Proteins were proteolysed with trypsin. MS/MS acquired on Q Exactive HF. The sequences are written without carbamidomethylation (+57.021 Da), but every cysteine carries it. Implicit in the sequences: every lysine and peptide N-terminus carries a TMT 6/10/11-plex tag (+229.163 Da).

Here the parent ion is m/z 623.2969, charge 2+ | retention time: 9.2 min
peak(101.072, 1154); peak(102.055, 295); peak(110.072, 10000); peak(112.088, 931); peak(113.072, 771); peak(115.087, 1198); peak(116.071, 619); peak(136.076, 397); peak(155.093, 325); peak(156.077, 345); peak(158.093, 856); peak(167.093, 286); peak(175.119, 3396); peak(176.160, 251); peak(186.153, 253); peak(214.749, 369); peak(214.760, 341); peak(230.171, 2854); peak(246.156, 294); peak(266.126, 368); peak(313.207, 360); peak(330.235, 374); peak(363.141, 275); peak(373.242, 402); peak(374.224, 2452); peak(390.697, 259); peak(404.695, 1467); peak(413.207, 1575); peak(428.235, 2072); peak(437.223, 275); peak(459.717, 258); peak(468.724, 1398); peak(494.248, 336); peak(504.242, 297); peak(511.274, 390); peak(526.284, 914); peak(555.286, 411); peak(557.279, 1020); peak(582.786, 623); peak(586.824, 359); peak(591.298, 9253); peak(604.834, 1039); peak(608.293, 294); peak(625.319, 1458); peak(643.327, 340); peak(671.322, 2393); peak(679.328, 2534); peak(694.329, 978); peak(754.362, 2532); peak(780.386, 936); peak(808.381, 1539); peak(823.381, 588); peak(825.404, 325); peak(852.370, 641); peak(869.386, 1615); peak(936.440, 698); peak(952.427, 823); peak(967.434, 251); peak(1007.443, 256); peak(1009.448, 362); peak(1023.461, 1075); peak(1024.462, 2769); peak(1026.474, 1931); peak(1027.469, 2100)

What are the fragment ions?
175.119 = y1 +R, 246.156 = y2 +A, 511.274 = y4 +HQ, 625.319 = y5 +N, 754.362 = y6 +E, 869.386 = y7 +D, 158.093 = y1-NH3, 494.248 = y4-NH3, 608.293 = y5-NH3, 428.235 = b2-CH4SO, 557.279 = b3-CH4SO, 671.322 = b4-CH4SO, 808.381 = b5-CH4SO, 936.440 = b6-CH4SO, 591.298 = precursor-CH4SO++, 101.072 = Imm-Q, 102.055 = Imm-E, 110.072 = Imm-H, 112.088 = Imm-R-NH3, 230.171 = whole tag

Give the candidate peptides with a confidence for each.
M(ox)DENHQAR (0.99)

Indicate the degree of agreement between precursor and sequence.
Theory gives m/z 623.2958; the error is then +1.7 ppm.

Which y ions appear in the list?
y1, y2, y4, y5, y6 and y7.